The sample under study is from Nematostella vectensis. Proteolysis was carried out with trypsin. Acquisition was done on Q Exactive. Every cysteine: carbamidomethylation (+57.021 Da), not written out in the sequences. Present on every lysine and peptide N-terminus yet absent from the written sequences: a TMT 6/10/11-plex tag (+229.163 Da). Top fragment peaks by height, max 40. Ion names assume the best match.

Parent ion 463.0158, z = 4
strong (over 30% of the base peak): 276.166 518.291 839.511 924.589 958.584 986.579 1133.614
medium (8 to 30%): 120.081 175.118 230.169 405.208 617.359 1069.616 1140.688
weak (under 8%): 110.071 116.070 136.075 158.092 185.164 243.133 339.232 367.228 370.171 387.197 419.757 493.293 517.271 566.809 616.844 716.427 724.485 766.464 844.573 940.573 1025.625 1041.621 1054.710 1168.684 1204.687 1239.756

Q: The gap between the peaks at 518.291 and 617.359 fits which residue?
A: The observed gap, 99.068, agrees with the residue mass of valine (V), 99.068.

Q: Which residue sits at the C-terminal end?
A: Arginine, written R.

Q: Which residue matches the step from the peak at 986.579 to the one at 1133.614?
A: The gap is 147.035, which matches methionine (M) with oxidation, residue mass 147.035.

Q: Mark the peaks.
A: 175.118 = y1 +R; 276.166 = y2 +T; 405.208 = y3 +E; 518.291 = y4 +I; 617.359 = y5 +V; 716.427 = y6 +V; 367.228 = b1 +H; 724.485 = b2 +K; 839.511 = b3 +D; 986.579 = b4 +F; 1133.614 = b5 +M[Oxidation]; 616.844 = b6^2+ +V; 158.092 = y1-NH3; 387.197 = y3-H2O; 1069.616 = b5-CH4SO; 1168.684 = b6-CH4SO; 339.232 = a1; 958.584 = a4; 243.133 = int IE; 110.071 = imm(H); 120.081 = imm(F); 230.169 = intact tag

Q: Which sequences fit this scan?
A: HKDFM[Oxidation]VVIETR (99%)

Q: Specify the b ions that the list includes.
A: b1, b2, b3, b4, b5 and b6.

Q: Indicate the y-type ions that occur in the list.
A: y1, y2, y3, y4, y5 and y6.